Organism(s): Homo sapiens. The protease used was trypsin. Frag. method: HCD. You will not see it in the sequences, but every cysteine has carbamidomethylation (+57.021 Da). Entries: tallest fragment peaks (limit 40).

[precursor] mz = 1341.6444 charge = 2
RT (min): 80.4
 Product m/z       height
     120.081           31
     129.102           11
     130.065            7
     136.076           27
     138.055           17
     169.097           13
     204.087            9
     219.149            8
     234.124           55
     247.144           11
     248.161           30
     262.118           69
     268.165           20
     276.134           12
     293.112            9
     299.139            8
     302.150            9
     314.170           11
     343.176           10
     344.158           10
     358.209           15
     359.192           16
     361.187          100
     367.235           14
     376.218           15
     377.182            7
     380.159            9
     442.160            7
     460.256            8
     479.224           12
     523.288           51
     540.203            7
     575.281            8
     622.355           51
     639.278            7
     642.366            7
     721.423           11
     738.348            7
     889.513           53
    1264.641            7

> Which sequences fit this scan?
NFVVDYYETSSLCSQPAVVFQTK - 99%

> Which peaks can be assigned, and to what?
120.081 → imm. F
129.102 → y1-H2O
136.076 → imm. Y
169.097 → internal PA
219.149 → internal FV-CO
234.124 → a2
247.144 → internal FV
248.161 → y2
262.118 → b2
268.165 → internal PAV
276.134 → internal FQ
293.112 → internal YE
314.170 → internal VVD
343.176 → b3-H2O
344.158 → b3-NH3
358.209 → y3-H2O
359.192 → y3-NH3
361.187 → b3
367.235 → internal PAVV
376.218 → y3
377.182 → internal FQT
442.160 → internal DYY
460.256 → b4
523.288 → y4
575.281 → b5
622.355 → y5
721.423 → y6
738.348 → b6
889.513 → y8
1264.641 → y11